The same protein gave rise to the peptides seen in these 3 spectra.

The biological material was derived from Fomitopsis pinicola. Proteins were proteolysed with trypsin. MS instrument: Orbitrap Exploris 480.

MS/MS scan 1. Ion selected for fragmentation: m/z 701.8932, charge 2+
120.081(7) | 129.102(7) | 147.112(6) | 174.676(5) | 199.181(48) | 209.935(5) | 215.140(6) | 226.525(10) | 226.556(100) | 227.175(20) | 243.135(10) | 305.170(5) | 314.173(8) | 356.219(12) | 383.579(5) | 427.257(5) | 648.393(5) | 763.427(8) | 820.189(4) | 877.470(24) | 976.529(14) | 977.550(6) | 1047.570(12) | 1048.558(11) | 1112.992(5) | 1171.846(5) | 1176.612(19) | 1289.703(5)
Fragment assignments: [(129.102, "y1-H2O"), (147.112, "y1"), (199.181, "a2"), (215.140, "int. LE-CO"), (227.175, "b2"), (243.135, "int. LE"), (314.173, "int. LEA"), (356.219, "b3"), (427.257, "b4"), (648.393, "y6"), (763.427, "y7"), (877.470, "y8"), (976.529, "y9"), (1047.570, "y10"), (1176.612, "y11"), (1289.703, "y12")]
Best candidate: ILEAVNDSTSLLK, near certain, 99%

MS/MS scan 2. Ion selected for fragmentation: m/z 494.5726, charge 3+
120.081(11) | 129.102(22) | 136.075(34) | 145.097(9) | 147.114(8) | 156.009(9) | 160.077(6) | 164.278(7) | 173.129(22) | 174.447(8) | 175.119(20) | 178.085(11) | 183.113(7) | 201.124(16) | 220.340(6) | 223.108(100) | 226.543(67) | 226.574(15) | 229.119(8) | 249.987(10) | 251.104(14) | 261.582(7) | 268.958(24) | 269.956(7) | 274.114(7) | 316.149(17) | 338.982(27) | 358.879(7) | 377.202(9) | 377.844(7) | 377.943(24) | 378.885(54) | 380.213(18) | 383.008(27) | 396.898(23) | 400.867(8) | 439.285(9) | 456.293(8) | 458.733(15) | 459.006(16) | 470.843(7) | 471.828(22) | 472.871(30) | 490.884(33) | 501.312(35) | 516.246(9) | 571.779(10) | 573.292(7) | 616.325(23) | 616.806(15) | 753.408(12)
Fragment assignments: [(136.075, "immonium Y"), (175.119, "y1"), (223.108, "a2"), (251.104, "b2"), (316.149, "int. SID"), (377.202, "y6++"), (458.733, "y7++"), (501.312, "y4"), (516.246, "y8++")]
Best candidate: SYSIDYHDPTKR, near certain, 99%

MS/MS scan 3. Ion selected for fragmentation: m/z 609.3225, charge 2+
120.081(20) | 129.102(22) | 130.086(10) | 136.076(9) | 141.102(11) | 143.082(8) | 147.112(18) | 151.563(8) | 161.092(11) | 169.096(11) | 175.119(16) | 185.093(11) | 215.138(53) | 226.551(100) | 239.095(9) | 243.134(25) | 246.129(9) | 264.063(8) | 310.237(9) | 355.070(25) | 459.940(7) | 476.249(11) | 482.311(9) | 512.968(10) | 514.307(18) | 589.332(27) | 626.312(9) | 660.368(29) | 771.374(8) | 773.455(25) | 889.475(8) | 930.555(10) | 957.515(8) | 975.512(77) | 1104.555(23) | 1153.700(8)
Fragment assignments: [(175.119, "y1"), (215.138, "a2"), (243.134, "b2"), (476.249, "y4"), (589.332, "y5"), (660.368, "y6"), (773.455, "y7"), (975.512, "y9"), (1104.555, "y10")]
Best candidate: IESDLALETAR, near certain, 99%

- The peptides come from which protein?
  2-methylcitrate dehydratase (FOMPIDRAFT_1024908, S8F7X0, Fomitopsis schrenkii).

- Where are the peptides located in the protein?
  IESDLALETAR (29-39), SYSIDYHDPTKR (386-397), ILEAVNDSTSLLK (455-467).

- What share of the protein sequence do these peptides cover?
  The sequence coverage is 36 of 480 residues, equal to 8%.